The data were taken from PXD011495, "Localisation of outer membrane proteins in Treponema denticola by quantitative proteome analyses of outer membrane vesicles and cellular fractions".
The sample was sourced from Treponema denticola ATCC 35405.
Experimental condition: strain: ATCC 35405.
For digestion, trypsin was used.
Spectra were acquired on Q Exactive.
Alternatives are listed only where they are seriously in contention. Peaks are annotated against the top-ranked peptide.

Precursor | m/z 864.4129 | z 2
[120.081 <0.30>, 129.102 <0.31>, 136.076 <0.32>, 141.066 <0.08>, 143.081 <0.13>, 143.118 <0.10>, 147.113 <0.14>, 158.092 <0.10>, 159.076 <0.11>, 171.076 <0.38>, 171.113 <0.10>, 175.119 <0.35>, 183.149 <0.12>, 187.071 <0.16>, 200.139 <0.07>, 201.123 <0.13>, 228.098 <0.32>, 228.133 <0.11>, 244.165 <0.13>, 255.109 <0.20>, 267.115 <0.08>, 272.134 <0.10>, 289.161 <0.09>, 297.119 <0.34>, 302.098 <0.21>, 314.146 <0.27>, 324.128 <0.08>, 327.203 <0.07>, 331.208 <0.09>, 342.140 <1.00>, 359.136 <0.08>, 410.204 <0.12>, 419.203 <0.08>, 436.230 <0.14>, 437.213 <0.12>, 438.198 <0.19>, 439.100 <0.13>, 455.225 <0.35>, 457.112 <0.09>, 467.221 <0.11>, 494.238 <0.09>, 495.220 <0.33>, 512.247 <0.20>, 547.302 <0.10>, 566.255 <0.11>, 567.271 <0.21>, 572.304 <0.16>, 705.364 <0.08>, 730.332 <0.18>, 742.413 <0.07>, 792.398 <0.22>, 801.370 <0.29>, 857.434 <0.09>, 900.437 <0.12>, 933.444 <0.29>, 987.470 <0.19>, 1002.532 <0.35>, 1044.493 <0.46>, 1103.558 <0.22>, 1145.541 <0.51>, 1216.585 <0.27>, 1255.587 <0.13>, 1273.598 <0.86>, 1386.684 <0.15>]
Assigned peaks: 175.119 = y1; 289.161 = y2; 436.230 = y3; 567.271 = y4; 730.332 = y5; 801.370 = y6; 900.437 = y7; 987.470 = y8; 494.238 = y8^2+; 1044.493 = y9; 1145.541 = y10; 1216.585 = y11; 1273.598 = y12; 1386.684 = y13; 171.076 = b2; 228.098 = b3; 342.140 = b4; 455.225 = b5; 512.247 = b6; 158.092 = y1-NH3; 272.134 = y2-NH3; 419.203 = y3-NH3; 1255.587 = y12-H2O; 324.128 = b4-H2O; 437.213 = b5-H2O; 438.198 = b5-NH3; 495.220 = b6-NH3; 566.255 = b7-NH3; 143.081 = a2; 314.146 = a4; 141.066 = int. TG-H2O; 143.118 = int. LG-CO; 159.076 = int. TG; 171.113 = int. LG; 200.139 = int. NL-CO; 228.133 = int. NL; 120.081 = imm F; 136.076 = imm Y
Match: [Delta:H(2)C(2)]-SGGNLGATGSVAYMFNR 70%